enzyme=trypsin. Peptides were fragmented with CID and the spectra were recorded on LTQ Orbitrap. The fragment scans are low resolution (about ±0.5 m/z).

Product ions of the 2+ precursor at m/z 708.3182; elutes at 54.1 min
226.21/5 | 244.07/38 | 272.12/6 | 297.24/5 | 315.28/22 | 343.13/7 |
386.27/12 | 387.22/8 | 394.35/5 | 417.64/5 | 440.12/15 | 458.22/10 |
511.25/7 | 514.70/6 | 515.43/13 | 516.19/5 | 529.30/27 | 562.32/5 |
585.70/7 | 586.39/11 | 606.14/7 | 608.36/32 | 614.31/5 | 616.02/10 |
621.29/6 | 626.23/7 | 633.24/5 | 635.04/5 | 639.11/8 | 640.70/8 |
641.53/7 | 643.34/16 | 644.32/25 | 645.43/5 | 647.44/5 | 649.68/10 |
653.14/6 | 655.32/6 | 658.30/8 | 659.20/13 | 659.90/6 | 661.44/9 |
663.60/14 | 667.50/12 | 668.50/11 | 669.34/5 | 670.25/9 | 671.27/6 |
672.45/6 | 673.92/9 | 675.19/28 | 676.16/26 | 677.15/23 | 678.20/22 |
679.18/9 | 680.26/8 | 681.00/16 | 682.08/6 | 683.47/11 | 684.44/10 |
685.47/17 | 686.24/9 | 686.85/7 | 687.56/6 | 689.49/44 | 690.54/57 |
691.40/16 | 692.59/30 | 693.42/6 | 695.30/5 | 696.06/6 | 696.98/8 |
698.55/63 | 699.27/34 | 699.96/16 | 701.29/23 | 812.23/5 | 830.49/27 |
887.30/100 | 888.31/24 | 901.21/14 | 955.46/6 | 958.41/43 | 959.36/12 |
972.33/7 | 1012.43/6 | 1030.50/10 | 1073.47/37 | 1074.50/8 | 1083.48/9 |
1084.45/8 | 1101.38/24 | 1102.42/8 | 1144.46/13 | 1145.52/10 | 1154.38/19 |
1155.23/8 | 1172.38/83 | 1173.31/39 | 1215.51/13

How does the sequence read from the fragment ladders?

A precursor at m/z 708.3182 with charge 2+ means a neutral mass of 1414.622 Da.

y series from the C-terminal end, starting value H2O + H+ (19.018):
y(n) 315.28: +296.26 = a gap, not read here
y(n) 386.27: +70.99 = A
y(n) 515.43: +129.16 = E
y(n) 644.32: +128.89 = E
y(n) 701.29: +56.97 = G
y(n) 830.49: +129.20 = E
y(n) 887.30: +56.81 = G
y(n) 958.41: +71.11 = A
y(n) 1073.47: +115.06 = D
y(n) 1144.46: +70.99 = A
y(n) 1215.51: +71.05 = A
What is left from the last y ion to MH+: 200.12 = a gap (could be A + E, or C + P, or L/I + S, or T + V, in either order)

The b-ion series, read from the N-terminus, with a start of 1.007 (one proton):
b(n) 272.12: +271.11 = a gap (could be D + R, in either order)
b(n) 343.13: +71.01 = A
b(n) 458.22: +115.09 = D
b(n) 529.30: +71.08 = A
b(n) 586.39: +57.09 = G
b(n) 901.21: +314.82 = a gap (could be E + W, in either order)
b(n) 1030.50: +129.29 = E
b(n) 1101.38: +70.88 = A
b(n) 1172.38: +71.00 = A
Final b -> MH+ less water: 225.24 = a gap (could be K/Q + P, in either order)

Combined: [200.12 Da]AADAGEGEEAA[225.24 Da]. These steps give only the mass of each gap.

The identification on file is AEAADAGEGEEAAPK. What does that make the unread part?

Gap 200.12 -> AE (200.080)
Gap 225.24 -> PK (225.148)
Peptide mass: 1414.621 Da (calculated).

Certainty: confident
Fragment ions: 315.28 -> y3; 386.27 -> y4; 515.43 -> y5; 644.32 -> y6; 701.29 -> y7; 830.49 -> y8; 887.30 -> y9; 958.41 -> y10; 1073.47 -> y11; 1144.46 -> y12; 1215.51 -> y13; 608.36 -> y13++; 272.12 -> b3; 343.13 -> b4; 458.22 -> b5; 529.30 -> b6; 586.39 -> b7; 901.21 -> b10; 1030.50 -> b11; 1101.38 -> b12; 1172.38 -> b13; 226.21 -> y2-H2O; 297.24 -> y3-H2O; 626.23 -> y6-H2O; 812.23 -> y8-H2O; 440.12 -> b5-H2O; 511.25 -> b6-H2O; 1012.43 -> b11-H2O; 1083.48 -> b12-H2O; 1154.38 -> b13-H2O; 244.07 -> y2 or a3; 699.27 -> precursor-H2O++; 645.43 -> y6 isotope; 888.31 -> y9 isotope; 959.36 -> y10 isotope; 1074.50 -> y11 isotope; 1102.42 -> b12 isotope; 1145.52 -> y12 isotope; 1155.23 -> b13-H2O isotope; 1173.31 -> b13 isotope